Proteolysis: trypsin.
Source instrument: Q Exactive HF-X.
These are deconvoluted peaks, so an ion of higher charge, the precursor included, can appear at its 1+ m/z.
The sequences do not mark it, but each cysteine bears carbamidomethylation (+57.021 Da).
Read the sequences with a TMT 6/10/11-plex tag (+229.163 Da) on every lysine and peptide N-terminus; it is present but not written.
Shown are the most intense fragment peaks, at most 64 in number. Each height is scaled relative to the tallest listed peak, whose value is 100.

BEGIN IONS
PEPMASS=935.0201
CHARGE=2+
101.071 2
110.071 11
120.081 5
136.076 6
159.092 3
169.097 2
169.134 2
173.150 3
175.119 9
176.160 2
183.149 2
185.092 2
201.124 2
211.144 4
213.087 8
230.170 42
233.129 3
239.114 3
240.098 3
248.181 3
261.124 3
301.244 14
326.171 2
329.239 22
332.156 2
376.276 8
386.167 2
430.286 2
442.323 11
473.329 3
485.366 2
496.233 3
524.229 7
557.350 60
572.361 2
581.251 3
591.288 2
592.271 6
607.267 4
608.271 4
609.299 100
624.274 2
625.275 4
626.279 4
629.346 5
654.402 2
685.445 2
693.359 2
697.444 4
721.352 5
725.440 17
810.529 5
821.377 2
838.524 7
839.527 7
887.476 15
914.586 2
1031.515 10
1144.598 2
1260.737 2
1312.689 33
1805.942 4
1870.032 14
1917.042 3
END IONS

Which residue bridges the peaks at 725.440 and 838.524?
A gap of 113.084 fits leucine or isoleucine (L/I), residue mass 113.084.

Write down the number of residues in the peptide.
15 residues.

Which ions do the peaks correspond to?
175.12: y1 +R, 609.30: y5, 821.38: y7 +PD, 1031.52: y9 +PI, 1144.60: y10 +I, 1312.69: y12 +PA, 329.24: b1 +V, 442.32: b2 +L, 557.35: b3 +D, 654.40: b4 +P, 725.44: b5 +A, 838.52: b6 +I, 1260.74: b10, 332.16: y3-17, 591.29: y5-18, 592.27: y5-17, 301.24: a1, 697.44: a5, 810.53: a6, 169.10: int. PA, 183.15: int. IP-28, 185.09: int. DP-28, 211.14: int. IP, 213.09: int. DP, 233.13: int. PY-28, 261.12: int. PY, 326.17: int. LDP, 136.08: immonium Y, 230.17: whole tag

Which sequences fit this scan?
VLDPAIPIPDPYSSR [0.99]

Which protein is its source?
Laminin subunit beta-2 (LAMB2, P55268), residues 221 to 235.

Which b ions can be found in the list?
b1, b2, b3, b4, b5, b6 and b10.

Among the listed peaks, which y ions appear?
y1, y5, y7, y9, y10 and y12.